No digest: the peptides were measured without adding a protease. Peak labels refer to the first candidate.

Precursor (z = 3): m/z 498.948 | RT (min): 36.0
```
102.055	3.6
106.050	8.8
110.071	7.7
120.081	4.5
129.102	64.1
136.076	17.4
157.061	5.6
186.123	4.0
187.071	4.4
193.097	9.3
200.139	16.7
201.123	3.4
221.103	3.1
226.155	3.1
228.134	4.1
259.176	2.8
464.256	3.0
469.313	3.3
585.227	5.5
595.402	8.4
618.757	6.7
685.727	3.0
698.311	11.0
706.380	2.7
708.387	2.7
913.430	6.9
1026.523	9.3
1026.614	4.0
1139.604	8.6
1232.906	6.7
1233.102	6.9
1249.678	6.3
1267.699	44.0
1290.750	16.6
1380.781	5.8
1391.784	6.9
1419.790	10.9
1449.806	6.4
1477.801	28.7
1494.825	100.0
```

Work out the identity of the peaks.
y5: 585.227
y6: 698.311
y8: 913.430
y9: 1026.523
y10: 1139.604
y11: 1267.699
y12: 1380.781
b2: 228.134
b4: 469.313
b11: 1290.750
b12: 1419.790
y2-H2O: 187.071
y11-H2O: 1249.678
b4-H2O²⁺: 226.155
a2: 200.139
p: 1494.825
immonium E: 102.055
immonium H: 110.071

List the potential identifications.
1) NIKIISKIENHEG (99%)

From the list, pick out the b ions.
b2, b4, b11 and b12.

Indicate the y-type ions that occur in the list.
y5, y6, y8, y9, y10, y11 and y12.